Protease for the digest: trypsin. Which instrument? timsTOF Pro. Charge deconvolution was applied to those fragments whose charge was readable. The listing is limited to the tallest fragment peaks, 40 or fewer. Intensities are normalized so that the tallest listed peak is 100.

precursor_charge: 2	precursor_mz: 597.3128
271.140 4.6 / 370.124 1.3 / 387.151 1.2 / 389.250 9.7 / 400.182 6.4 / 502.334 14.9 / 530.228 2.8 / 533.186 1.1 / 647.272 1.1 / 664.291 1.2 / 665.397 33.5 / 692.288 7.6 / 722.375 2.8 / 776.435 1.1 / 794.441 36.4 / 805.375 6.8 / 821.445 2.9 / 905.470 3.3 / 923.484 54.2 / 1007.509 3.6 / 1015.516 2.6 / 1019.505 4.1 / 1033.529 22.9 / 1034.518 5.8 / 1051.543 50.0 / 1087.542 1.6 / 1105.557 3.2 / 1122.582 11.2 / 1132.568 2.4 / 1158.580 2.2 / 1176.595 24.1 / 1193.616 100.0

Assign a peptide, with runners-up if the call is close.
AAQEEYIK[hydroxyisobutyryl]R (prob. 90%)

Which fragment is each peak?
1193.616 -> precursor+ | 923.484 -> y6+ | 1051.543 -> y7+ | 794.441 -> y5+ | 665.397 -> y4+ | 1033.529 -> y7-H2O+ | 502.334 -> y3+ | 1122.582 -> y8+ | 389.250 -> y2+ | 692.288 -> b6+ | 805.375 -> b7+ | 400.182 -> b4+ | 1034.518 -> y7-NH3+ | 271.140 -> b3+ | 1019.505 -> b8+ | 905.470 -> y6-H2O+ | 1105.557 -> y8-NH3+ | 664.291 -> a6+ | 387.151 -> int(QEE) | 776.435 -> y5-H2O+

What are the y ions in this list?
y2, y3, y4, y5, y6, y7 and y8.

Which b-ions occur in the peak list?
b3, b4, b6, b7 and b8.

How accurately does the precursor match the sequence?
The m/z calculates to 597.3117, so the error is +1.9 ppm.

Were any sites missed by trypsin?
There are none.